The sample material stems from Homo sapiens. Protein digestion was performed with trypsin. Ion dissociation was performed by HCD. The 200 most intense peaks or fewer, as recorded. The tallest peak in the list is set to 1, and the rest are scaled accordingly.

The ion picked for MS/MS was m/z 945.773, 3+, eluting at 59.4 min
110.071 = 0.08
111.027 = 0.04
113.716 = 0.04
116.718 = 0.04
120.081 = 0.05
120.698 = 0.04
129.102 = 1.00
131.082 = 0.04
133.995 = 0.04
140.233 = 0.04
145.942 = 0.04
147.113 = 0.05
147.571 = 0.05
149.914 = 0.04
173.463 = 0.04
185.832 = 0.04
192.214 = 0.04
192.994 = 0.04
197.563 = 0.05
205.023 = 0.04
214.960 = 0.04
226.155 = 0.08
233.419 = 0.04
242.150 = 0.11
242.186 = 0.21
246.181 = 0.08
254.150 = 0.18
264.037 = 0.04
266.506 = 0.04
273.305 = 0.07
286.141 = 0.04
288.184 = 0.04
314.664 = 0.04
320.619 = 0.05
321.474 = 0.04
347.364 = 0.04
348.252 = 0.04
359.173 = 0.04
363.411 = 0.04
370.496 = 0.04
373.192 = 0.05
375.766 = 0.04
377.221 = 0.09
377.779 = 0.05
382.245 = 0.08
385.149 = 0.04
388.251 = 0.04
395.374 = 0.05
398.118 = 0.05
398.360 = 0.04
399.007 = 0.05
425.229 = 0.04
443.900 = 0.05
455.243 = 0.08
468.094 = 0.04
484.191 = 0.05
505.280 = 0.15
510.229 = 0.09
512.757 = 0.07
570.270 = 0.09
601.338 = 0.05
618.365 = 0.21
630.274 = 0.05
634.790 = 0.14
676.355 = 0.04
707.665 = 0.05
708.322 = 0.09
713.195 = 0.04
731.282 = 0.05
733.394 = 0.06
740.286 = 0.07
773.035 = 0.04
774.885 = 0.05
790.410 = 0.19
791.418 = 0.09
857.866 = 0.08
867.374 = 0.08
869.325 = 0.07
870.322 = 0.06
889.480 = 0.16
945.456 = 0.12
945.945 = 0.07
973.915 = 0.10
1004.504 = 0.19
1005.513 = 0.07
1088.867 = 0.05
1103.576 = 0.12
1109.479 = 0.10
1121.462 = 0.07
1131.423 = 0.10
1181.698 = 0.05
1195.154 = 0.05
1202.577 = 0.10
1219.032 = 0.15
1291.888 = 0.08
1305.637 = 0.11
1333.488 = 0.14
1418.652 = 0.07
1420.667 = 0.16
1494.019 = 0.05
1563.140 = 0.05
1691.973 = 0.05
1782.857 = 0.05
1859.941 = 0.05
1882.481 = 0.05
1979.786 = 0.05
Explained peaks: y1+ = 147.113, y2+ = 246.181, y3+ = 377.221, y4+ = 505.280, y5+ = 618.365, y6+ = 733.394, y7+ = 790.410, y8+ = 889.480, y9+ = 1004.504, y10+ = 1103.576, y12+ = 1305.637, y13+ = 1420.667, b10++ = 512.757, b11++ = 570.270, b12++ = 634.790, b13++ = 708.322, b18++ = 973.915, b21++ = 1109.479, y1-H2O+ = 129.102, y5-NH3+ = 601.338, b3-H2O+ = 254.150, b4-H2O+ = 382.245, b16-H2O++ = 857.866, a2+ = 131.082, internal-GDL = 286.141, internal-QMV = 359.173, internal-LQM = 373.192, immonium H = 110.071, immonium F = 120.081, y7+ isotope = 791.418, y9+ isotope = 1005.513
Likeliest peptide: GTLKPDSTHSN[Deamidated]EFDSDVDVGDLQMVK
How sure: confident, 99%
Modifications: deamidation on N11; Molecular formula: C119H187N31O47S; Theoretical neutral mass: 2834.2916 Da; Organism: Homo sapiens; Observed mass: 2834.297 Da